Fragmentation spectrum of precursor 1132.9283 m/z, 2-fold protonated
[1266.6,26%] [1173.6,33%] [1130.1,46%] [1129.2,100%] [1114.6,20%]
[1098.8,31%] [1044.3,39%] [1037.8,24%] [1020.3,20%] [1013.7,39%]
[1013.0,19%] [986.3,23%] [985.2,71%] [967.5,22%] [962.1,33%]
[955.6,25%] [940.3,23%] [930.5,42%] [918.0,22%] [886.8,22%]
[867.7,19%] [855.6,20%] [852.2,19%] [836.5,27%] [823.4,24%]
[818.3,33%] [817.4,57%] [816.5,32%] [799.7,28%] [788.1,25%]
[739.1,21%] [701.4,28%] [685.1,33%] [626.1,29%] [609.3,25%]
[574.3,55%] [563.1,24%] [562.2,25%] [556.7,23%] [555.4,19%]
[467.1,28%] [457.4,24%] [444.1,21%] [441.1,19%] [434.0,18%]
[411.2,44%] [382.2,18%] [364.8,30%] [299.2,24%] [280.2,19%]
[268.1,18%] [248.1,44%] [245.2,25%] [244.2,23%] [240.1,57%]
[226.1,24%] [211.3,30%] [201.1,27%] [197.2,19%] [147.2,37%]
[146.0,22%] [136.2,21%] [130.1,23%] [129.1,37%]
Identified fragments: 147.2 (y1), 248.1 (y2), 411.2 (y3), 574.3 (y4), 817.4 (y7), 930.5 (y8), 1044.3 (y9), 1173.6 (y10), 129.1 (y1-18), 1013.0 (y17-98^2), 382.2 (b4-17), 136.2 (immonium Y), 818.3 (y7 13C)
Interpretation: AAQQDS[+79.9663]S[+79.9663]EDENIGGEYYTK
How sure: confident, 99%
Next best: none in contention
Error: +9.9 ppm | Intensity explained: 25% | Cleavages seen: 8 of 18

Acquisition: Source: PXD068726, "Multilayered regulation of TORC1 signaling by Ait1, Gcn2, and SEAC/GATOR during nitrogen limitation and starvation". In terms of species, the sample is from Saccharomyces cerevisiae. Protease for the digest: trypsin. Which instrument? Orbitrap Fusion Lumos. The fragment scans are low resolution (about ±0.5 m/z).